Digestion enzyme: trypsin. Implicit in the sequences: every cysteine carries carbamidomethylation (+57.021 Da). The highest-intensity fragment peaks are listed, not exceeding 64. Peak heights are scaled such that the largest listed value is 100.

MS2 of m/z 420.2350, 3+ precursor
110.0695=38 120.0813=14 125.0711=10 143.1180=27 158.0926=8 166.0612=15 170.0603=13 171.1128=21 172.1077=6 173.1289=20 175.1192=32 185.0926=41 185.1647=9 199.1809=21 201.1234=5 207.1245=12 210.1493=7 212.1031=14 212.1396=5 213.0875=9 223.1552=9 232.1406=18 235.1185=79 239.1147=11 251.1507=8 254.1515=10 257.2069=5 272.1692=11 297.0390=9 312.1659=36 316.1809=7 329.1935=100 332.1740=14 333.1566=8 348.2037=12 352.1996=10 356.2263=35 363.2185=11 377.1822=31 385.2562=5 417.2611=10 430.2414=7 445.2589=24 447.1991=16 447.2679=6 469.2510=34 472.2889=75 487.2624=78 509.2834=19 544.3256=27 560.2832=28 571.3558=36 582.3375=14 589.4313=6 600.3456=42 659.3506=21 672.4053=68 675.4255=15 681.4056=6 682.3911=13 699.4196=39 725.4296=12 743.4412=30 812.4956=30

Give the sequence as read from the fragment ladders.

The precursor ion at m/z 420.2350 carries charge 3+, so its neutral mass is 1257.683 Da.

For the y series, read from the C-terminus and start from water plus a proton (19.018):
y1 175.1192: +156.1014 = R
y2 232.1406: +57.0214 = G
y3 329.1935: +97.0529 = P
y4 430.2414: +101.0479 = T
y5 487.2624: +57.0210 = G
y6 600.3456: +113.0832 = L/I
y7 699.4196: +99.0740 = V
y8 812.4956: +113.0760 = L/I
The whole peptide (MH+) lies 446.19 above the last y ion, matching an open gap

The b series goes from the N-terminus, and its starting value is a proton (1.007):
b2 213.0875: +212.0802 = a gap consistent with D + P
b4 447.1991: +234.1116 = a gap consistent with A + Y, or F + S, or H + P
b5 560.2832: +113.0841 = L/I
b6 659.3506: +99.0674 = V

Combined: [gap 212.0802][gap 234.1116]LVLGTPGR. These steps give only the mass of each gap. Read L as L or I.

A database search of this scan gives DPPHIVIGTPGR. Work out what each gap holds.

212.0802 = DP (calculated 212.080)
234.1116 = PH (calculated 234.112)
The whole peptide comes to 1257.683 Da, against 1257.683 measured.

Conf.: very strong
Labelled peaks: y1 = 175.1192, y2 = 232.1406, y3 = 329.1935, y4 = 430.2414, y5 = 487.2624, y6 = 600.3456, y7 = 699.4196, y8 = 812.4956, b2 = 213.0875, b4 = 447.1991, b5 = 560.2832, b6 = 659.3506, y1-NH3 = 158.0926, y3-NH3 = 312.1659, y5-H2O = 469.2510, y6-H2O = 582.3375, y7-H2O = 681.4056, y7-NH3 = 682.3911, a2 = 185.0926, int IG-CO = 143.1180, int IG = 171.1128, int PH-CO = 207.1245, int HI-CO = 223.1552, int PH = 235.1185, int HI = 251.1507, int PPH = 332.1740, int PHI = 348.2037, int PPHI = 445.2589, int PPHIV = 544.3256, immonium H = 110.0695